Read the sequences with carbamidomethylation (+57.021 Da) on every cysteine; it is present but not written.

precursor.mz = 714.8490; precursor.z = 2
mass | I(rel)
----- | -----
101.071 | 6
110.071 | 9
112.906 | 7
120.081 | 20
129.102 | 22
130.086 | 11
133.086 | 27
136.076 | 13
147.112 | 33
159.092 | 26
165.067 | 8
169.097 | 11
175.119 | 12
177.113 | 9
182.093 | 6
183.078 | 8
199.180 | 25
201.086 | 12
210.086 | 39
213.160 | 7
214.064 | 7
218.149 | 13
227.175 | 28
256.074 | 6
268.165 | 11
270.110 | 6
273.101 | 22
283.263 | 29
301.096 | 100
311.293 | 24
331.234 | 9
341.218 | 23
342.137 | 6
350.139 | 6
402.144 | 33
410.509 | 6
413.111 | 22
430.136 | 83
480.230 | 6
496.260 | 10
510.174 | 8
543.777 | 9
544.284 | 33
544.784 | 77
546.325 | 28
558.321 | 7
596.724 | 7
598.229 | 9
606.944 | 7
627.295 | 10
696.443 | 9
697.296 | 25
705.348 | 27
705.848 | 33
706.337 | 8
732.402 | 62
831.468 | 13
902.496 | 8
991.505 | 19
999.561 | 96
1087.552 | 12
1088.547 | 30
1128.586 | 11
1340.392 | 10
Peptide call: (+26)-CNEPAVWSQLAK
ID confidence: 0.85
Other candidates: none
Modifications: an acetaldehyde adduct on the N-terminus
Monoisotopic mass: 1427.6867 Da
Mass error: -2.3 ppm
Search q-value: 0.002
Measured neutral mass: 1427.683 Da
Peaks accounted for: 147.112 [y1 +K]; 218.149 [y2 +A]; 331.234 [y3 +L]; 546.325 [y5 +SQ]; 732.402 [y6 +W]; 831.468 [y7 +V]; 902.496 [y8 +A]; 999.561 [y9 +P]; 301.096 [b2 +(+26)-CN]; 430.136 [b3 +E]; 598.229 [b5 +PA]; 697.296 [b6 +V]; 129.102 [y1-H2O]; 130.086 [y1-NH3]; 413.111 [b3-NH3]; 273.101 [a2]; 402.144 [a3]; 705.848 [p-H2O^2]; 706.337 [p-NH3^2]; 169.097 [int. PA]; 268.165 [int. PAV]; 101.071 [imm. Q]; 159.092 [imm. W]

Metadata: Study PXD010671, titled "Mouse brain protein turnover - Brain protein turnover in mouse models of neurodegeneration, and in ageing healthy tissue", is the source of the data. Sample origin: Mus musculus. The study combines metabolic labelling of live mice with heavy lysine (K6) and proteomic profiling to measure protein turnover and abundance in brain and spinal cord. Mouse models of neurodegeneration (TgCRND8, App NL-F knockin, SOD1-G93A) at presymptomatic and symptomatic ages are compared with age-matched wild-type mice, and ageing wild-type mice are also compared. Conditions of this sample: medium: heavy lysine (13C6-lysine) diet. Proteolytic enzyme: trypsin. Fragment spectra were generated by HCD and measured on Q Exactive.